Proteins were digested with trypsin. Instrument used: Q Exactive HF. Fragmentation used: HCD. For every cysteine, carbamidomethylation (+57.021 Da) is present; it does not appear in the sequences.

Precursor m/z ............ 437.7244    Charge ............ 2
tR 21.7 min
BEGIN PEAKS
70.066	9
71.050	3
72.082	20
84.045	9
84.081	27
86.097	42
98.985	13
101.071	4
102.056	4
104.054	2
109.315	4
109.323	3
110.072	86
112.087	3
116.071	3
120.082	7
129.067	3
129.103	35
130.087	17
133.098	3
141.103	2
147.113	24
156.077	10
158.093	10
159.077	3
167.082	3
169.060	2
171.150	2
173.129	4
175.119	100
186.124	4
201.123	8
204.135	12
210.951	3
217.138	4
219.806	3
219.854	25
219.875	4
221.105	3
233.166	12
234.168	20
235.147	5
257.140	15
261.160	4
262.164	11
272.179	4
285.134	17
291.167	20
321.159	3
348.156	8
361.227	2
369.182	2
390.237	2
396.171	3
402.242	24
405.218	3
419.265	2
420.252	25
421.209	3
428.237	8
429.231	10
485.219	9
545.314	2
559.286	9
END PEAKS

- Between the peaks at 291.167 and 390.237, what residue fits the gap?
  Gap of 99.070 observed, consistent with residue mass 99.068 for valine (V).

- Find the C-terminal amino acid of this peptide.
  Lysine, written K.

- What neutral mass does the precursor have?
  873.434 Da, i.e. (m/z − 1.00728) × 2.

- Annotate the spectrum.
  72.082	immonium V
84.045	immonium E-H2O
84.081	immonium K-NH3
102.056	immonium E
110.072	immonium H
120.082	immonium F
129.103	y1-H2O
130.087	y1-NH3
147.113	y1
186.124	y2-H2O
204.135	y2
257.140	a2
285.134	b2
291.167	y3
348.156	internal FEA
390.237	y4
396.171	b3-H2O
485.219	b4

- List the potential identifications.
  {"HFEAVSGK": "very strong"}

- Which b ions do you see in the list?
  b2 and b4.